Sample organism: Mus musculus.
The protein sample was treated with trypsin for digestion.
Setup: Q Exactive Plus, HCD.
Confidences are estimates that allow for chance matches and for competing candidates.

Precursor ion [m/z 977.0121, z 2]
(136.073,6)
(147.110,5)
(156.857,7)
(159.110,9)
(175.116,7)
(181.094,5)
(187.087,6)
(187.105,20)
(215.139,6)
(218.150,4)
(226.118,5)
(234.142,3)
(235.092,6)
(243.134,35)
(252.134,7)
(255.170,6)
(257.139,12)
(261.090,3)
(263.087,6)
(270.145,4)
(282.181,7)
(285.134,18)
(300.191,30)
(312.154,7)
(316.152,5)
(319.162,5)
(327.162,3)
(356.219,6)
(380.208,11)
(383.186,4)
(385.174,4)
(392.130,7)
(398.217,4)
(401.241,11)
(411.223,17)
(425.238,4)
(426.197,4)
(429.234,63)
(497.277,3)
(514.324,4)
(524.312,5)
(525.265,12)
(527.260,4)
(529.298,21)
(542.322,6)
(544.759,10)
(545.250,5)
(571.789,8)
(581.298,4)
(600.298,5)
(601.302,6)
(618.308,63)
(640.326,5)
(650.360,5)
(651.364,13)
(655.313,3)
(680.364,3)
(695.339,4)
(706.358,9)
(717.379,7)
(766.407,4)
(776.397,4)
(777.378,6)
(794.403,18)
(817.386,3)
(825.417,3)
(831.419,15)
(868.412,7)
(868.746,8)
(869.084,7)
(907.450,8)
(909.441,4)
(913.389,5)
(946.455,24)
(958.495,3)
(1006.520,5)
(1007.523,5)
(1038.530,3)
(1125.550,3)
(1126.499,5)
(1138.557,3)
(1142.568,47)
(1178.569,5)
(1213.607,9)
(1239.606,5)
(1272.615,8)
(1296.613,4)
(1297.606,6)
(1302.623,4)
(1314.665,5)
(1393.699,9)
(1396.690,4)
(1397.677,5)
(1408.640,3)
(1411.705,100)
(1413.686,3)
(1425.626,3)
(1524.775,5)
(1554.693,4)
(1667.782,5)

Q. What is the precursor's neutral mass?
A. Applying (m/z − 1.00728) × 2 yields 1952.010 Da.

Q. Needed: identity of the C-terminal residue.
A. Lysine, i.e. K.

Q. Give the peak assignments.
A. y1 at 147.110 | a2 at 159.110 | b2 at 187.105 | internal IE-CO at 215.139 | y2 at 234.142 | internal IE at 243.134 | internal PTA-H2O at 252.134 | internal PTA at 270.145 | b3-H2O at 282.181 | b3 at 300.191 | internal PVD at 312.154 | internal IEI at 356.219 | internal PSAE at 385.174 | a4 at 401.241 | b4-H2O at 411.223 | internal PVDN at 426.197 | b4 at 429.234 | a5 at 514.324 | b5-H2O at 524.312 | internal PVDNV at 525.265 | b5 at 542.322 | y11²⁺ at 571.789 | y6-H2O at 600.298 | y6 at 618.308 | y14²⁺ at 706.358 | y7 at 717.379 | y8 at 831.419 | y9 at 946.455 | y11-NH3 at 1125.550 | y11 at 1142.568 | y12 at 1213.607 | y13-NH3 at 1297.606 | y13 at 1314.665 | y14-H2O at 1393.699 | y14 at 1411.705 | y15 at 1524.775

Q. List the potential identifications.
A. SVIEIPTAPVDNVPSAESK - confident, 99%

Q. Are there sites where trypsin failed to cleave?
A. Missed cleavages: none.

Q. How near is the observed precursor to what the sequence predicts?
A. From the calculated m/z, 977.0124, an error of -0.3 ppm follows.